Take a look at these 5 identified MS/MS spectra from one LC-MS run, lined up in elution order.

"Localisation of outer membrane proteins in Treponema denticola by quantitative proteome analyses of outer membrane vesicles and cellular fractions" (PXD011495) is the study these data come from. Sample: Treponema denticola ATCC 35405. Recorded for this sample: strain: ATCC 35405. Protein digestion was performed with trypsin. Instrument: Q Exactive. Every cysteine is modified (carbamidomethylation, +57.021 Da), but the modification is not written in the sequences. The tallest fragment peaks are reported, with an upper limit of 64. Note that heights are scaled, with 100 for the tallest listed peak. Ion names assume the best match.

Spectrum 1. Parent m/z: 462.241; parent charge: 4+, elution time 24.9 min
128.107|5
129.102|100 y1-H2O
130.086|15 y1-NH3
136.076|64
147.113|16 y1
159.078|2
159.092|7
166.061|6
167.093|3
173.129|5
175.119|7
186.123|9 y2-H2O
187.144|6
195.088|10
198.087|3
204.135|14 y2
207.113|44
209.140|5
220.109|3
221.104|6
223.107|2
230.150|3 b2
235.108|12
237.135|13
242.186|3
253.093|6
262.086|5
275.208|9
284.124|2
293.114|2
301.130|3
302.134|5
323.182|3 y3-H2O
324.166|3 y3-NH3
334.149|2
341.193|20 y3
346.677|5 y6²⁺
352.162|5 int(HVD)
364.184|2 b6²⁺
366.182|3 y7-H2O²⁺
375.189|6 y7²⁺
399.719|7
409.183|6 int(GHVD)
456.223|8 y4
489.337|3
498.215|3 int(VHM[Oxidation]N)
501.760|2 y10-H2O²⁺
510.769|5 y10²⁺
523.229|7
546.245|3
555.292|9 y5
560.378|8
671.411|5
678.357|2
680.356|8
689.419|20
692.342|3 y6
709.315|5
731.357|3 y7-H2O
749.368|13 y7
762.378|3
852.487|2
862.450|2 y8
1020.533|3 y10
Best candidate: TKVHM[Oxidation]NVGTIGHVDHGK
Assignment confidence: 99%
Also possible: none found
Mods: oxidation on M5
Theoretical neutral mass: 1844.9316 Da

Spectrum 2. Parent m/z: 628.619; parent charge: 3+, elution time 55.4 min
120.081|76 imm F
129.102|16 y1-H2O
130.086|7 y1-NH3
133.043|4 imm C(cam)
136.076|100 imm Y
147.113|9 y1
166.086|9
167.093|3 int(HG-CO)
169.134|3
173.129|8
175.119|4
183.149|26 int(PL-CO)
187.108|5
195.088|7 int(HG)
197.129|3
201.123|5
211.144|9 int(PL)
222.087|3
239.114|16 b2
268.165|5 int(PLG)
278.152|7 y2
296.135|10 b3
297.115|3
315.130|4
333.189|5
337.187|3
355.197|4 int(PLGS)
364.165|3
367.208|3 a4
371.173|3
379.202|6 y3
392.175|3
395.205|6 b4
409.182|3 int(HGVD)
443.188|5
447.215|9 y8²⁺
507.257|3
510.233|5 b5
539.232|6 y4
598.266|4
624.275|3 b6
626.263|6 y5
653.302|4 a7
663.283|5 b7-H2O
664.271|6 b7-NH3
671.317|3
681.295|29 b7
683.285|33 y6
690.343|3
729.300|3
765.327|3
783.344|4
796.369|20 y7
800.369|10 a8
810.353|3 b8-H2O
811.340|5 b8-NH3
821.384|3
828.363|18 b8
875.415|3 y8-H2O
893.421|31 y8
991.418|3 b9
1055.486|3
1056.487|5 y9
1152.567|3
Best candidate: THGVDNGFYPLGSCTMK
Assignment confidence: 99%
Also possible: none found
Mods: only the fixed ones
Theoretical neutral mass: 1882.8342 Da

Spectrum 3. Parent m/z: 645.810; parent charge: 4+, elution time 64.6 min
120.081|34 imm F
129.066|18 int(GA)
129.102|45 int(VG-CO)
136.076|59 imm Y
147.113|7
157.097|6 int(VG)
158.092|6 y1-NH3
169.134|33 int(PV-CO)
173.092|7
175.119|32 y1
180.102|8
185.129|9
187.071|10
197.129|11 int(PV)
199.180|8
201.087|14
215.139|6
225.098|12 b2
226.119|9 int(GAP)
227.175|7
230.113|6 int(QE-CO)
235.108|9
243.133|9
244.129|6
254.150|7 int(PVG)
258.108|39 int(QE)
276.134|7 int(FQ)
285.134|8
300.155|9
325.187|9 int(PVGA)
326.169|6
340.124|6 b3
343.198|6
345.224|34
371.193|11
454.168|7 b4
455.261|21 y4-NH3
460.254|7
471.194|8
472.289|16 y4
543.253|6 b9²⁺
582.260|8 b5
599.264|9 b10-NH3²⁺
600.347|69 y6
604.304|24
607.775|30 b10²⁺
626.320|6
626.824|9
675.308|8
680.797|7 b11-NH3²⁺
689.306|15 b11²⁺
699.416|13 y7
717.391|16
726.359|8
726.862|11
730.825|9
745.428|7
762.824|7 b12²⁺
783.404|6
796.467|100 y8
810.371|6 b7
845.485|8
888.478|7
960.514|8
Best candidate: HSDNKIDFQEYM[Oxidation]IM[Oxidation]PVGAPSIR
Assignment confidence: 99%
Also possible: none found
Mods: oxidation on M12 and oxidation on M14
Theoretical neutral mass: 2579.2148 Da

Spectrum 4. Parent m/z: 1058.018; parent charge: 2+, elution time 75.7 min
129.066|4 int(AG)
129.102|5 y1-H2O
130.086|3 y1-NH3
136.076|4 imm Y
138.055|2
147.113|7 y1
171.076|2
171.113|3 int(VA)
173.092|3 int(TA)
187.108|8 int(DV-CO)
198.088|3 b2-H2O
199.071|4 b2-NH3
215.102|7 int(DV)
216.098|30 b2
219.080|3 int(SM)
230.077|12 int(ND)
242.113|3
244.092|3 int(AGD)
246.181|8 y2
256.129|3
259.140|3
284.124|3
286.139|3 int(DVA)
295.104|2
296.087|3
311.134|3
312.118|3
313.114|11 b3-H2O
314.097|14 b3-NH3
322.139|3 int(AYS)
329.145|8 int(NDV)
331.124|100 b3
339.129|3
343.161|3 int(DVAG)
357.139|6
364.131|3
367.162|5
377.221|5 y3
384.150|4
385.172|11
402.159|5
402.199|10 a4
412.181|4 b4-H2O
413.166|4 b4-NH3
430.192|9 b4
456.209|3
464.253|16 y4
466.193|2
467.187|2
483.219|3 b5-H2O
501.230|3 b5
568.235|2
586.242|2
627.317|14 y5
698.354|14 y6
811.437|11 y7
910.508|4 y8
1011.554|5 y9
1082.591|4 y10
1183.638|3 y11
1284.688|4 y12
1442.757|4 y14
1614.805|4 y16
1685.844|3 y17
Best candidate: TNDVAGDGTTTATVLAYSMVK
Assignment confidence: 99%
Also possible: none found
Mods: none
Theoretical neutral mass: 2114.0201 Da

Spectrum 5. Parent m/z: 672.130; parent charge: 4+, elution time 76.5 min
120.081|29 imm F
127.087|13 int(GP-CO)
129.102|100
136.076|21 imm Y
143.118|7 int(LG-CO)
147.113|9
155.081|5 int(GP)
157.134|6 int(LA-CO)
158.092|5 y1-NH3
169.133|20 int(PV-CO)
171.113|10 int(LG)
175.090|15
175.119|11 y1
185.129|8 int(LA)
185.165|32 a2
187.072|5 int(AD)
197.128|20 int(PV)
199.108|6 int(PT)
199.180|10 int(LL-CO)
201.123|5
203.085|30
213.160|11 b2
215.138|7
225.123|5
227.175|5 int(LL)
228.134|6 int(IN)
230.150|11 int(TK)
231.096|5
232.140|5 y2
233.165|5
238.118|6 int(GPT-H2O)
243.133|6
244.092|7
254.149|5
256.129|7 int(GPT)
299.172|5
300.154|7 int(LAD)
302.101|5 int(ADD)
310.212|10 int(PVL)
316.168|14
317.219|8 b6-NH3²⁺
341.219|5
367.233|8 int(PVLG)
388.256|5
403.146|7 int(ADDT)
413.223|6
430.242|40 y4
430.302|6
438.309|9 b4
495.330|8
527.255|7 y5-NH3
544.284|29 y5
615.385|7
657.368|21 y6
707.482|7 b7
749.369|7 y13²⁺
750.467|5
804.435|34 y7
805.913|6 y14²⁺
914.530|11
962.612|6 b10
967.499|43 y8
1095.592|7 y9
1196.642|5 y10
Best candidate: VIKPVLGPTGLLADDTKYFINPTGR
Assignment confidence: 99%
Also possible: none found
Mods: none
Theoretical neutral mass: 2684.4901 Da